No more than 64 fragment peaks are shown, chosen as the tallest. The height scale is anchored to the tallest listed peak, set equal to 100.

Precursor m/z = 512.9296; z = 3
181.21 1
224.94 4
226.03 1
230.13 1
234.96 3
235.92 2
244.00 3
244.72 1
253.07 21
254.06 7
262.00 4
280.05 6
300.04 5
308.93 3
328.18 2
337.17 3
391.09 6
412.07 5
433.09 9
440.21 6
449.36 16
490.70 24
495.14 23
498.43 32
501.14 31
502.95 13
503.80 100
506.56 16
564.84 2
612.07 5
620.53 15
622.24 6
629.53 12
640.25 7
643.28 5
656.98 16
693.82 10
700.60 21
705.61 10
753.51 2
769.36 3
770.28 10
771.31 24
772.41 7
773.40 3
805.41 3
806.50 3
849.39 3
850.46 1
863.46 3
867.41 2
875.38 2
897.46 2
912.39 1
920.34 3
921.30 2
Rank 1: HSGASAEVQK[Label:2H(4)]EEEK[Label:2H(4)] (99%)
Mods: a SILAC label on K10 and a SILAC label on K14
Elemental formula: C62H93[2H]8N19O26
Calculated mass: 1535.7667 Da
Intensity explained: 24%
Cleavages seen: 8 of 13
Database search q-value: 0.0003
From protein: DnaJ homolog subfamily C member 7 (DNAJC7, Q99615)
Measured neutral mass: 1535.767 Da
Residues the ladder does not order: G3-S5, A6-E7, V8-Q9, K10-E11
Identified fragments: 280.05 (y2), 897.46 (y7), 449.36 (y7++), 656.98 (y12++), 700.60 (y13++), 224.94 (b2), 440.21 (b5), 640.25 (b7), 867.41 (b9), 564.84 (b11++), 629.53 (b12++), 693.82 (b13++), 622.24 (b7-H2O), 849.39 (b9-H2O), 620.53 (b12-H2O++), 850.46 (b9-H2O isotope)

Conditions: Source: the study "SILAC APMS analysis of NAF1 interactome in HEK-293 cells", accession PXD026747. Sample origin: Homo sapiens. SILAC (light/medium/heavy) GFP-Trap IP, SDS-PAGE, ten gel slices, in-gel trypsin digestion, nanoLC on LTQ Orbitrap Elite, CID in ion trap. Recorded for this sample: strain: Flp-In T-REx 293; material: cells; time: 3 h induction. Enzymatic digestion was performed using trypsin. Acquired on LTQ Orbitrap Elite. MS2 resolution: low (0.5 m/z tolerance).